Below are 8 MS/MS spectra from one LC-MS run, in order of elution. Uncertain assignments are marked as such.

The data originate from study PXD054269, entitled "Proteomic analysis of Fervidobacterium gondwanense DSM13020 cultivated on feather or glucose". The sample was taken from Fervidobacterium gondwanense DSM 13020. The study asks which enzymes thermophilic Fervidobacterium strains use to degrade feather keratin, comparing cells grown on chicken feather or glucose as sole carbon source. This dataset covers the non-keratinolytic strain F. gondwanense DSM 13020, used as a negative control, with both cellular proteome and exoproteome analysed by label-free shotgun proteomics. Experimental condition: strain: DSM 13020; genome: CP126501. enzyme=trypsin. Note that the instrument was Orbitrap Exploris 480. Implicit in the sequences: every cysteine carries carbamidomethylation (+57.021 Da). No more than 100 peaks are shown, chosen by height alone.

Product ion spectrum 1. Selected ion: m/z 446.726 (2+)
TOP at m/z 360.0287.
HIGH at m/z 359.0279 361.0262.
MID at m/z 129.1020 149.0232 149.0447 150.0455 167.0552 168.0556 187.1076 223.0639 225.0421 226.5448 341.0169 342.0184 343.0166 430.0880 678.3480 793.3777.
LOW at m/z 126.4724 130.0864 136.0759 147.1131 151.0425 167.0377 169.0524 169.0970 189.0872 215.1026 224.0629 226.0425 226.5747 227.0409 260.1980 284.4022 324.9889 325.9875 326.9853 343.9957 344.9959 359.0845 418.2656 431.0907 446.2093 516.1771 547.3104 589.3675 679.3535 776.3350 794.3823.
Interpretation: VDMESAIK
Certainty: 90%
Alternative assignments: -
Modified residues: none; Theoretical neutral mass: 891.4372 Da; Explained intensity: 11%; Cleavages seen: 6 of 7; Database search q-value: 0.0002; Order taken from the database: S5-A6
Fragment ions: y1-H2O (129.1020), y1-NH3 (130.0864), y1 (147.1131), a2 (187.1076), b2 (215.1026), y2 (260.1980), y4 (418.2656), y5 (547.3104), y6 (678.3480), y6 13C (679.3535), y7 (793.3777), y7 13C (794.3823)

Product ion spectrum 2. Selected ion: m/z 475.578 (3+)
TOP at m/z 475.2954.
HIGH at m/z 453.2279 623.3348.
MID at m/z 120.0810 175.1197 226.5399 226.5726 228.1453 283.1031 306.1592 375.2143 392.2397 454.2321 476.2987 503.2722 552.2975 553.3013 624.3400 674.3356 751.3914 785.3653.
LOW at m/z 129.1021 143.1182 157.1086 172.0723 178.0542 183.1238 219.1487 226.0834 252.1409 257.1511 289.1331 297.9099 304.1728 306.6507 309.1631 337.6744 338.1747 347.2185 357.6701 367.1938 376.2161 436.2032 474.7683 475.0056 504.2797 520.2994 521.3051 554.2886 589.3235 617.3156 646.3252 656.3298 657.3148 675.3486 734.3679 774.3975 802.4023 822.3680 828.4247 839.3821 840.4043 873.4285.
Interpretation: RAFQNGQAVFMR
Certainty: 99%
Alternative assignments: -
Modified residues: none; Theoretical neutral mass: 1423.7143 Da; Explained intensity: 53%; Cleavages seen: 10 of 11; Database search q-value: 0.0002; Order taken from the database: R1-A2
Fragment ions: imm. F (120.0810), y1-H2O (157.1086), int. NG (172.0723), y1 (175.1197), b2 (228.1453), b4(2+) (252.1409), y2-NH3 (289.1331), y2 (306.1592), b5(2+) (309.1631), b6(2+) (337.6744), a3 (347.2185), b3 (375.2143), b3 13C (376.2161), y3-NH3 (436.2032), y3 (453.2279), y3 13C (454.2321), b4 (503.2722), b4 13C (504.2797), y4 (552.2975), y4 13C (553.3013), a5 (589.3235), b5 (617.3156), y5 (623.3348), y5 13C (624.3400), b6-H2O (656.3298), b6-NH3 (657.3148), b6 (674.3356), y6-NH3 (734.3679), y6 (751.3914), a7 (774.3975), b7-NH3 (785.3653), b7 (802.4023), b8 (873.4285)

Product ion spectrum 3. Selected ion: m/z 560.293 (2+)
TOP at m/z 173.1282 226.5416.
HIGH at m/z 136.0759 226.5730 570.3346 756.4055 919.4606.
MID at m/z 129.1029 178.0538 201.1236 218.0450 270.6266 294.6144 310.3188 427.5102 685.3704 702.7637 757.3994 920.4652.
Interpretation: TVYADGPAGLR
Certainty: 90%
Alternative assignments: -
Modified residues: none; Theoretical neutral mass: 1118.5720 Da; Explained intensity: 55%; Cleavages seen: 4 of 10; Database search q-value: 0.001; Order taken from the database: T1-V2, G6-R11
Fragment ions: imm. Y (136.0759), a2 (173.1282), b2 (201.1236), y6 (570.3346), y7 (685.3704), y8 (756.4055), y9 (919.4606), y9 13C (920.4652)

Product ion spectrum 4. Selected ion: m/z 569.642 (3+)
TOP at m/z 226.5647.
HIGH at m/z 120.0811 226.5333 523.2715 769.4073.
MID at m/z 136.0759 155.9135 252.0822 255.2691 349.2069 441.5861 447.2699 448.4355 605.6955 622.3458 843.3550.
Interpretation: LPVHINYTFVSSTTK
Certainty: 90%
Alternative assignments: -
Modified residues: none; Theoretical neutral mass: 1705.9039 Da; Explained intensity: 34%; Cleavages seen: 4 of 14; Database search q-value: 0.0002; Order taken from the database: L1-H4, I5-T8, F9-V10, T13-K15
Fragment ions: imm. F (120.0811), imm. Y (136.0759), y3 (349.2069), b4 (447.2699), y5 (523.2715), y7 (769.4073)

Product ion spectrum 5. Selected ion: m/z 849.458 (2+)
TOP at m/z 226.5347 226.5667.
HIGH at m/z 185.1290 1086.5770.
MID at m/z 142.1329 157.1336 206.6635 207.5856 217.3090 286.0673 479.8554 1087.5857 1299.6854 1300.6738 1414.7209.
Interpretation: IAVDGGVGNENALELVK
Certainty: 90%
Alternative assignments: -
Modified residues: none; Theoretical neutral mass: 1696.8996 Da; Explained intensity: 33%; Cleavages seen: 4 of 16; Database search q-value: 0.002; Order taken from the database: I1-A2, G5-V7, G8-K17
Fragment ions: a2 (157.1336), b2 (185.1290), y10 (1086.5770), y10 13C (1087.5857), y13 (1299.6854), y14 (1414.7209)

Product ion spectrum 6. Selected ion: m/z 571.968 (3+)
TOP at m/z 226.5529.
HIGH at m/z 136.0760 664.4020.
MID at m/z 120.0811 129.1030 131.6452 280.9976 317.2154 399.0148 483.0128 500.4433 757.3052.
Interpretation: KEICENYLSFLGIK
Certainty: 60%
Alternative assignments: -
Fragment ions: imm. F (120.0811), y1-H2O (129.1030), imm. Y (136.0760), y3 (317.2154), y6 (664.4020), b6-NH3 (757.3052)

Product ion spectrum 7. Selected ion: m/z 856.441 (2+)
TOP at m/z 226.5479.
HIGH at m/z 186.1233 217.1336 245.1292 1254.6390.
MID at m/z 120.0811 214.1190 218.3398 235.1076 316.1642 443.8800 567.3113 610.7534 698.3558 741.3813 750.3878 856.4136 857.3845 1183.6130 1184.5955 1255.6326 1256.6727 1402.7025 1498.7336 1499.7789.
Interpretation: NVPFAGTDVIMFTTAK
Certainty: 90%
Alternative assignments: -
Modified residues: none; Theoretical neutral mass: 1710.8651 Da; Explained intensity: 41%; Cleavages seen: 5 of 15; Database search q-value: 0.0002; Order taken from the database: N1-V2, P3-F4, G6-I10, F12-K16
Fragment ions: imm. F (120.0811), a2 (186.1233), b2 (214.1190), int. PFA (316.1642), y5 (567.3113), y6 (698.3558), y14-NH3(2+) (741.3813), y11 (1183.6130), y12 (1254.6390), y12 13C (1255.6326), y14 (1498.7336)

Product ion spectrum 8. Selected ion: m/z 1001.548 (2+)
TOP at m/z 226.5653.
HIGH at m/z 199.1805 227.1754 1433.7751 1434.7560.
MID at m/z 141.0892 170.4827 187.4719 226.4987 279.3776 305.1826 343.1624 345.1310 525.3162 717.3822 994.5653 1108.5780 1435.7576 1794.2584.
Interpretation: IIVNEPDINGFLTATVSAK
Certainty: 90%
Alternative assignments: -
Modified residues: none; Theoretical neutral mass: 2001.0783 Da; Explained intensity: 46%; Cleavages seen: 5 of 18; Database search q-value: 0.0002; Order taken from the database: V3-E5, P6-I8, G10-V16, S17-K19
Fragment ions: a2 (199.1805), b2 (227.1754), y3 (305.1826), int. VNE (343.1624), y14(2+) (717.3822), y10 (994.5653), y11 (1108.5780), y14 (1433.7751)